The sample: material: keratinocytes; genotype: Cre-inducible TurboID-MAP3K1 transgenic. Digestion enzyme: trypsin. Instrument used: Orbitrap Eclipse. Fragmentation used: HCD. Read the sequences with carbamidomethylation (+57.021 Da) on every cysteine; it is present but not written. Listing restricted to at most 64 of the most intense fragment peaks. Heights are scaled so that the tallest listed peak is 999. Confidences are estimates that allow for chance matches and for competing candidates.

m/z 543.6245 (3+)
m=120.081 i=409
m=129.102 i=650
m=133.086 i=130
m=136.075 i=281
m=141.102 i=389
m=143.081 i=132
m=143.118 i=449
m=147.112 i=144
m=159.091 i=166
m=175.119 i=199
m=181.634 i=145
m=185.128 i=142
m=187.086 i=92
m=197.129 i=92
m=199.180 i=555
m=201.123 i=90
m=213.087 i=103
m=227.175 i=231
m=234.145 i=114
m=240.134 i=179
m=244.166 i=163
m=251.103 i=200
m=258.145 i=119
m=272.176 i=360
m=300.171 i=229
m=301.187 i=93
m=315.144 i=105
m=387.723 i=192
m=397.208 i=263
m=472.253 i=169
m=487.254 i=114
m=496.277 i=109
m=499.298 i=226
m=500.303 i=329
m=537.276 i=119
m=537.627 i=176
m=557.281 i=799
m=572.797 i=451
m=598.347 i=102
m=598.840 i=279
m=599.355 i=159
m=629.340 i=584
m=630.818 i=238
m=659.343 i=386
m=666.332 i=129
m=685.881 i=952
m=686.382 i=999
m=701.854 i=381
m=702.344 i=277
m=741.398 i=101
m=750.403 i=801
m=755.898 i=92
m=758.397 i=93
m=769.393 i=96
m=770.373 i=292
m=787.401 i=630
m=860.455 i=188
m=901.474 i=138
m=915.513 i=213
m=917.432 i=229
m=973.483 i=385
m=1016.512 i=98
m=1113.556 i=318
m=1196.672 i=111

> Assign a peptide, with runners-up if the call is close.
LLAAFPVSKDDAPER (near certain, 99%)

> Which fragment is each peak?
175.119 y1 | 472.253 y4 | 917.432 y8 | 1016.512 y9 | 1113.556 y10 | 557.281 y10++ | 630.818 y11++ | 666.332 y12++ | 701.854 y13++ | 758.397 y14++ | 227.175 b2 | 199.180 a2 | 537.627 p-H2O+++ | 120.081 imm F

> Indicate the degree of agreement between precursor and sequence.
The m/z should be 543.6263 in theory, so the error is -3.3 ppm.